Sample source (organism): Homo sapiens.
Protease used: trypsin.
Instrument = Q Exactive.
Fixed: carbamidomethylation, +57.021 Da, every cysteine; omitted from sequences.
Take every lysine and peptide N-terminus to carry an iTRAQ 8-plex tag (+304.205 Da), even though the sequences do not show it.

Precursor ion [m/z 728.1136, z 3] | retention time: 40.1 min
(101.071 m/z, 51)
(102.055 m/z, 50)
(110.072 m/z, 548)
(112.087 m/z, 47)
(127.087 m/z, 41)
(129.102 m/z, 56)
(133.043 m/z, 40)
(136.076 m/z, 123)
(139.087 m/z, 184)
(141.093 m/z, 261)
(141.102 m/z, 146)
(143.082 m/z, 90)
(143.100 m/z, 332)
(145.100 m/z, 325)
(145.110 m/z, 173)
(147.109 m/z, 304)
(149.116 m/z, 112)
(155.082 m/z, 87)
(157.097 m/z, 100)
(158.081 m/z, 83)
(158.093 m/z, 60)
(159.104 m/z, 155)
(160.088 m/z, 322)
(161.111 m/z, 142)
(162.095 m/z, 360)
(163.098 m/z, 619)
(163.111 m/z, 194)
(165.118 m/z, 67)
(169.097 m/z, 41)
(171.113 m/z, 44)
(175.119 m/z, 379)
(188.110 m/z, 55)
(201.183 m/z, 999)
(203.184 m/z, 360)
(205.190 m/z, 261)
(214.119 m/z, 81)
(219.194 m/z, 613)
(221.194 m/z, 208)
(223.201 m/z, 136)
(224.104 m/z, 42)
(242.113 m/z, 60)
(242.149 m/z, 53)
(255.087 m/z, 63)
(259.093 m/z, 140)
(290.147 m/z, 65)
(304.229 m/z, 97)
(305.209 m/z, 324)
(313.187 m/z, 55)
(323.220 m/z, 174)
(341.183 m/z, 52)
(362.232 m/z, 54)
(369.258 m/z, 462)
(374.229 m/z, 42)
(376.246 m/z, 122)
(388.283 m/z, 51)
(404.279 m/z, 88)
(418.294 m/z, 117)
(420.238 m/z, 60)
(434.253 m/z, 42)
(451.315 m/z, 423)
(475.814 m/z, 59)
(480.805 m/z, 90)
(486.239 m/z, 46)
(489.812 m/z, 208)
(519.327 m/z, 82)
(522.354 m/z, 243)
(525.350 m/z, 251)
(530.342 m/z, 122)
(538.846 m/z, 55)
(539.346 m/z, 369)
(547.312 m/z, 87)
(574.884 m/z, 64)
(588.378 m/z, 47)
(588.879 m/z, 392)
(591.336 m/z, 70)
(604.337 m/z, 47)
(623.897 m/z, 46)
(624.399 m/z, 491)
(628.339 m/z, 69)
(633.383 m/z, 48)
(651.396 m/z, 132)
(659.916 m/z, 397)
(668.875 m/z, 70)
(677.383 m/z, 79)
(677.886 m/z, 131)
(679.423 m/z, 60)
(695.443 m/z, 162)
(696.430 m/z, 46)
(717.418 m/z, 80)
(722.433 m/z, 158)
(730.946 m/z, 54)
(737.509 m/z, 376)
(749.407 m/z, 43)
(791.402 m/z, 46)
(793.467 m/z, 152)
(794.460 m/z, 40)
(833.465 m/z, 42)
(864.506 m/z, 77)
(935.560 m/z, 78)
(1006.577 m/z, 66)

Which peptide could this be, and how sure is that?
KPGSVVAAAAAEAK
P(correct): 0.99

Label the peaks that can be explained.
451.32 y1; 522.35 y2; 651.40 y3; 722.43 y4; 793.47 y5; 864.51 y6; 1006.58 y8; 737.51 b1; 369.26 b1^2+; 489.81 b4^2+; 539.35 b5^2+; 588.88 b6^2+; 624.40 b7^2+; 659.92 b8^2+; 730.95 b10^2+; 633.38 y3-18; 480.81 b4-18^2+; 530.34 b5-18^2+; 214.12 internal AAA; 224.10 internal PGS-18; 242.11 internal PGS; 242.15 internal VAA; 313.19 internal VAAA; 341.18 internal PGSV; 102.06 imm(E); 305.21 intact tag